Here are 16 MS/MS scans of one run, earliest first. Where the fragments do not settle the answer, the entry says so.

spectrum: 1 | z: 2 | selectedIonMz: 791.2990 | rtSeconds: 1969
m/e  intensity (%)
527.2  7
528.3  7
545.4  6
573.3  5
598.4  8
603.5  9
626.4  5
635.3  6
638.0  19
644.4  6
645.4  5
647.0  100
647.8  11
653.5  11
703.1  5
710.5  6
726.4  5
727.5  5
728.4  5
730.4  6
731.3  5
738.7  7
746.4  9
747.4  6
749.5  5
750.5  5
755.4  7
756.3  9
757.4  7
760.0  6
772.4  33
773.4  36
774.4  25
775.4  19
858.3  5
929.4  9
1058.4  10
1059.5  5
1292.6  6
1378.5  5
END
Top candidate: not identified

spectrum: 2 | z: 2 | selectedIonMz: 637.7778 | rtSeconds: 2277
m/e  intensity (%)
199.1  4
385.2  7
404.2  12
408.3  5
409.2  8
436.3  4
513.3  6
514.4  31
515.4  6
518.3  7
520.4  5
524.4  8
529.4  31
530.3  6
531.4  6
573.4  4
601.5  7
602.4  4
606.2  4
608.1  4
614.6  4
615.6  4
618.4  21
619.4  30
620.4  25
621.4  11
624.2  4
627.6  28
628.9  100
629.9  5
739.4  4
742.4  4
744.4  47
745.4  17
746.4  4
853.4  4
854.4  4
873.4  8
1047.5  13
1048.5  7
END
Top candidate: QVC(+71.04)EPENPC(+57.02)K (probable)
Fragment assignments: 404.2 [y3], 518.3 [y4], 744.4 [y6], 873.4 [y7], 1047.5 [y8], 524.4 [y8(2+)], 385.2 [b3-17], 513.3 [b4-18], 739.4 [b6-18], 853.4 [b7-18], 854.4 [b7-17], 628.9 [precursor-18(2+)], 745.4 [y6 iso1], 1048.5 [y8 iso1]

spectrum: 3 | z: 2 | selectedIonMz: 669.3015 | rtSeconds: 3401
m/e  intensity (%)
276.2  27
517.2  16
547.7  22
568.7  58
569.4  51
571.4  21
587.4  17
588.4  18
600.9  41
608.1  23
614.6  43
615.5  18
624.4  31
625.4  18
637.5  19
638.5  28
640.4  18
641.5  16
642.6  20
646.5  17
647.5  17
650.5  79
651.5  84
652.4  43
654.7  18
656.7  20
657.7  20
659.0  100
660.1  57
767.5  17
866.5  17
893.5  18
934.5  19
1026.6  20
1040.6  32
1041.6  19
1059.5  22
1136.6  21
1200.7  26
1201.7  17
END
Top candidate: HC(+57.02)C(+71.04)VSYLQEK (probable)
Fragment assignments: 276.2 [y2], 767.5 [y6], 866.5 [y7], 1040.6 [y8], 1200.7 [y9], 600.9 [y9(2+)], 571.4 [b4], 934.5 [b7], 640.4 [b5-18], 1041.6 [y8 iso1], 1201.7 [y9 iso1]

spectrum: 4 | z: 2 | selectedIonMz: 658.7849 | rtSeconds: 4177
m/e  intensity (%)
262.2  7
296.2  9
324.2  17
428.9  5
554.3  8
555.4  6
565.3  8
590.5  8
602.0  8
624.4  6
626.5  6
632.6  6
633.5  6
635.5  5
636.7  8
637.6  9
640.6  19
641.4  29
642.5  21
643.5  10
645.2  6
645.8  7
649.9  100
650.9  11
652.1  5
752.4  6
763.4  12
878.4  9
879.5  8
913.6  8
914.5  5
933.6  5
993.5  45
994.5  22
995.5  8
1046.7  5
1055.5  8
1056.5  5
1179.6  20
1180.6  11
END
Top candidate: HWDDVVC(+57.02)E(+14.02)SR (probable)
Fragment assignments: 262.2 [y2], 565.3 [y4], 763.4 [y6], 878.4 [y7], 993.5 [y8], 1179.6 [y9], 590.5 [y9(2+)], 324.2 [b2], 554.3 [b4], 752.4 [b6], 1055.5 [b8], 296.2 [a2], 649.9 [precursor-18(2+)], 994.5 [y8 iso1], 1056.5 [b8 iso1], 1180.6 [y9 iso1]

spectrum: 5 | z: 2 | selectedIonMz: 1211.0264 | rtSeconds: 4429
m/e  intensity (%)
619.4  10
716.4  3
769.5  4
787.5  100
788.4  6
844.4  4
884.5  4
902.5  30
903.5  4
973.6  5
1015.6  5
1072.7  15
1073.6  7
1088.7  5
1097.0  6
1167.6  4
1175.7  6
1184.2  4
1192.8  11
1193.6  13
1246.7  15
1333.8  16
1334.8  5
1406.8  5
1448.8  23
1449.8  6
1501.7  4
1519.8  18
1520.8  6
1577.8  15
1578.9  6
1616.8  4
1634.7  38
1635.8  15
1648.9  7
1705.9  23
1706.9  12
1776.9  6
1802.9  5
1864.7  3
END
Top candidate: VEAEESAGAEDSC(+71.04)GLDPAGSQTAR (favoured)
Fragment assignments: 619.4 [y6], 787.5 [y8], 902.5 [y9], 1015.6 [y10], 1072.7 [y11], 1246.7 [y12], 1333.8 [y13], 1448.8 [y14], 1577.8 [y15], 1648.9 [y16], 1705.9 [y17], 1776.9 [y18], 1097.0 [y22(2+)], 716.4 [b7], 973.6 [b10], 1088.7 [b11], 1175.7 [b12], 1406.8 [b14], 1519.8 [b15], 1634.7 [b16], 1802.9 [b18], 769.5 [y8-18], 884.5 [y9-18], 1501.7 [b15-18], 1616.8 [b16-18], 788.4 [y8 iso1], 903.5 [y9 iso1], 1073.6 [y11 iso1], 1334.8 [y13 iso1], 1449.8 [y14 iso1], 1520.8 [b15 iso1], 1578.9 [y15 iso1], 1635.8 [b16 iso1], 1706.9 [y17 iso1]

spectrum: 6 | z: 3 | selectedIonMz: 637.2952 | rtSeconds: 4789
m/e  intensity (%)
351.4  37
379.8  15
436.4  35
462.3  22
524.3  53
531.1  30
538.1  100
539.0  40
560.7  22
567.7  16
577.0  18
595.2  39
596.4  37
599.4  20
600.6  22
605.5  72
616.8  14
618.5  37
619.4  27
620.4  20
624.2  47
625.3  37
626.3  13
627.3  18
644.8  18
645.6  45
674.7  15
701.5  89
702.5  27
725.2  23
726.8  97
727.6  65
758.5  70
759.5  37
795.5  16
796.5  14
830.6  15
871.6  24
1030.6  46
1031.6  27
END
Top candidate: not identified

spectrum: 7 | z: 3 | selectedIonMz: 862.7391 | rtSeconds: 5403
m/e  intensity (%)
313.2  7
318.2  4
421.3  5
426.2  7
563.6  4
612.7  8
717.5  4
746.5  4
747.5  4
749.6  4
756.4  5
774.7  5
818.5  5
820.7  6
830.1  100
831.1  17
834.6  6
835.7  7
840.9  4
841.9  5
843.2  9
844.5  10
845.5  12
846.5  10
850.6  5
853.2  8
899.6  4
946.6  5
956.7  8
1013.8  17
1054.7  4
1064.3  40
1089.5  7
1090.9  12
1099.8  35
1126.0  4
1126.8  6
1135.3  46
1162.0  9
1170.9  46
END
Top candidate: M(+15.99)VAAATNNLC(+57.02)E(+14.02)AANAAVQGHASQEK (outside chance)
Fragment assignments: 756.4 [y7], 1054.7 [y10], 563.6 [y11(2+)], 899.6 [y17(2+)], 956.7 [y18(2+)], 1013.8 [y19(2+)], 1064.3 [y20(2+)], 1099.8 [y21(2+)], 1135.3 [y22(2+)], 1170.9 [y23(2+)], 318.2 [b3], 843.2 [y16(2+) or b17-18(2+)], 1090.9 [y21-18(2+) or y21-17(2+)], 1162.0 [y23-18(2+) or y23-17(2+)]

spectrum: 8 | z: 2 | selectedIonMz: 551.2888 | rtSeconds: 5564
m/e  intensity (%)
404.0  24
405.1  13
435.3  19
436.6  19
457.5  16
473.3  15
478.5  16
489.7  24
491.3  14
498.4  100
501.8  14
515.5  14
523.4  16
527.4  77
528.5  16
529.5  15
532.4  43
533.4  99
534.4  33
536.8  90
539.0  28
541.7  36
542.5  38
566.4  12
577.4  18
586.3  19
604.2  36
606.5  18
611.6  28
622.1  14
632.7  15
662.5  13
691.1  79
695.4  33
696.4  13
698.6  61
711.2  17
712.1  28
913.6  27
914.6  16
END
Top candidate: none found

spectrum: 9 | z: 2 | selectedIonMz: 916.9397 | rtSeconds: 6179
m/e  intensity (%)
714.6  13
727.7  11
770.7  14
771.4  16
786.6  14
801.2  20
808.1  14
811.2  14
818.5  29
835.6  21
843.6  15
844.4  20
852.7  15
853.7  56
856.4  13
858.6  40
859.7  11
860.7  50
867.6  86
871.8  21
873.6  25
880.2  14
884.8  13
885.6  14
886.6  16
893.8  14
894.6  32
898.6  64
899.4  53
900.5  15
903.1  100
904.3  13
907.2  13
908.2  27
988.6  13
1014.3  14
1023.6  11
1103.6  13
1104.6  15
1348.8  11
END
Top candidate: AGINQNMDAVTEELQAK as its M+1 isotope (outside chance); or AGIN(+0.98)QNMDAVTEELQAK (outside chance)
Fragment assignments for the first candidate: 818.5 [y7], 988.6 [y9], 1103.6 [y10], 1348.8 [y12], 852.7 [y15(2+)], 844.4 [b8], 1014.3 [b10]

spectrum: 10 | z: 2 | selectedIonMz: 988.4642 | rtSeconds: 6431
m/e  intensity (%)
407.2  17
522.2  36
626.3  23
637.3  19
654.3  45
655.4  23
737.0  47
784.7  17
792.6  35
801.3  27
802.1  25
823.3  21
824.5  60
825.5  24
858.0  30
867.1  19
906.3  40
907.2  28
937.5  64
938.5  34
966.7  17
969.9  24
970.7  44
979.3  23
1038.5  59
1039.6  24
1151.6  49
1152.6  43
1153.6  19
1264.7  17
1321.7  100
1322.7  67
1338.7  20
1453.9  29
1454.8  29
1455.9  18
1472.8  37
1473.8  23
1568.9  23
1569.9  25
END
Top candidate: no confident match

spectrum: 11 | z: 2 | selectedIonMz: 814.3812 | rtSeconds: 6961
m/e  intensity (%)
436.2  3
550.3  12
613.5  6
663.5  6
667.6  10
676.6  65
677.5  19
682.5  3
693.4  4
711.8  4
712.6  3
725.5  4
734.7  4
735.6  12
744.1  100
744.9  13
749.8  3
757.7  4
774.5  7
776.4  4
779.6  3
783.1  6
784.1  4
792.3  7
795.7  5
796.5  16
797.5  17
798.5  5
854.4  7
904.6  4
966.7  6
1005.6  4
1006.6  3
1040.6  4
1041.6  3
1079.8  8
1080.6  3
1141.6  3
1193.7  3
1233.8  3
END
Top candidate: IYPLTWN(+0.98)GSLC(+57.02)M(+15.99)R (probable)
Fragment assignments: 682.5 [y5], 854.4 [y7], 1040.6 [y8], 1141.6 [y9], 676.6 [y11(2+)], 774.5 [b6], 667.6 [y11-18(2+)], 1005.6 [a9], 1041.6 [y8 iso1]

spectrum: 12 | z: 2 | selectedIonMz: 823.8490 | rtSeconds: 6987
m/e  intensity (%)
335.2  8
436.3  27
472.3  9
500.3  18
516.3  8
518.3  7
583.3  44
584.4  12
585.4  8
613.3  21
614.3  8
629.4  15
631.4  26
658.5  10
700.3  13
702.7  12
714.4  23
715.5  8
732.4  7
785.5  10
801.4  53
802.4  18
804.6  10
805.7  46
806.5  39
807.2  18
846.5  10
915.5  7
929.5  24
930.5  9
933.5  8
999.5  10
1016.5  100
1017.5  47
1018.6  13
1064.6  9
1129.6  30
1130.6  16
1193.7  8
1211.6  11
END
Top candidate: none found

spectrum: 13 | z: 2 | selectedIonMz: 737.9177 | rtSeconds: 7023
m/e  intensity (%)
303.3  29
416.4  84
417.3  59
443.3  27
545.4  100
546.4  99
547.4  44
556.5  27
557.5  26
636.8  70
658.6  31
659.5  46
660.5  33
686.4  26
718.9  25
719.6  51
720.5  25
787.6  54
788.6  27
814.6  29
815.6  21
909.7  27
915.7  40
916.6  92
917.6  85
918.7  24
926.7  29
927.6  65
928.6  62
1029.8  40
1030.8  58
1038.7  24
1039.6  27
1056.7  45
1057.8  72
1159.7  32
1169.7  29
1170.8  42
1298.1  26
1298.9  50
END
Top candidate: NEISELTRLIQR as its M+3 isotope (uncertain)
Fragment assignments: 303.3 [y2], 416.4 [y3], 686.4 [b6], 787.6 [b7], 1056.7 [b9], 1169.7 [b10], 926.7 [b8-17], 1038.7 [b9-18], 1039.6 [b9-17], 545.4 [a5], 788.6 [b7 iso1]

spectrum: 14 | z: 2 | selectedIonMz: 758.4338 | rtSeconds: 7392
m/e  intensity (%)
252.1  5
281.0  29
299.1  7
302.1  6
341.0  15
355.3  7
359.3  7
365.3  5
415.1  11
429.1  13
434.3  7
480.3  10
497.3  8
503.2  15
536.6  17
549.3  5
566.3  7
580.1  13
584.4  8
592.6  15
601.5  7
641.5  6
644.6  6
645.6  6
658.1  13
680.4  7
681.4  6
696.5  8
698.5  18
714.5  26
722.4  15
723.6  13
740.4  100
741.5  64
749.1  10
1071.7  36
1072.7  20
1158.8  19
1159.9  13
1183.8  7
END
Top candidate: no reliable match

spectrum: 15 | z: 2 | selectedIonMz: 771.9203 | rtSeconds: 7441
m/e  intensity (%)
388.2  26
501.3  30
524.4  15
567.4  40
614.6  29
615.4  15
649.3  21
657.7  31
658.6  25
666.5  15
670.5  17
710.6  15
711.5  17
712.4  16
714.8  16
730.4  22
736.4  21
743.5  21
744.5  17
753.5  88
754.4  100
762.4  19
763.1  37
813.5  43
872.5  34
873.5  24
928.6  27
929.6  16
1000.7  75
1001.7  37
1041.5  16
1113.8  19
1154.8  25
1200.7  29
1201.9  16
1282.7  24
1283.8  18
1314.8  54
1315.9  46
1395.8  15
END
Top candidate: NINSLQEELLQLK as its M+1 isotope (probable)
Fragment assignments: 388.2 [y3], 501.3 [y4], 614.6 [y5], 743.5 [y6], 872.5 [y7], 1000.7 [y8], 1113.8 [y9], 1200.7 [y10], 1314.8 [y11], 714.8 [y12(2+)], 670.5 [b6], 928.6 [b8], 1041.5 [b9], 1154.8 [b10], 1282.7 [b11], 1395.8 [b12], 524.4 [b5-18], 762.4 [precursor-18(2+)], 873.5 [y7 iso1], 929.6 [b8 iso1], 1001.7 [y8 iso1], 1201.9 [y10 iso1], 1283.8 [b11 iso1], 1315.9 [y11 iso1]

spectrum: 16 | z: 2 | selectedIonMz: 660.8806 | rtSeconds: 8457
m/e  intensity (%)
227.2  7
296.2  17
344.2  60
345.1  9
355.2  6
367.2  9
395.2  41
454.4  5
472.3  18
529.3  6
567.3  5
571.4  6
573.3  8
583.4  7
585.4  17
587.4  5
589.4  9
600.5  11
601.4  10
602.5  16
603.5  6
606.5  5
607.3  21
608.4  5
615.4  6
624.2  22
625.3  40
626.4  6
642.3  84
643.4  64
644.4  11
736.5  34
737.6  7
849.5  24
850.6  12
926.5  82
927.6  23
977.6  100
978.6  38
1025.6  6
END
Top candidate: no confident match

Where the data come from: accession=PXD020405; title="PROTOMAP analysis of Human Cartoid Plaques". Sample origin: Homo sapiens. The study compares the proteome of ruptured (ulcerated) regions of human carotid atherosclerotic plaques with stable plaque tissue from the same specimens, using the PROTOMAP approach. The peptides result from digestion with trypsin. MS/MS fragmentation: CID. Fragment m/z values are accurate only to about 0.5.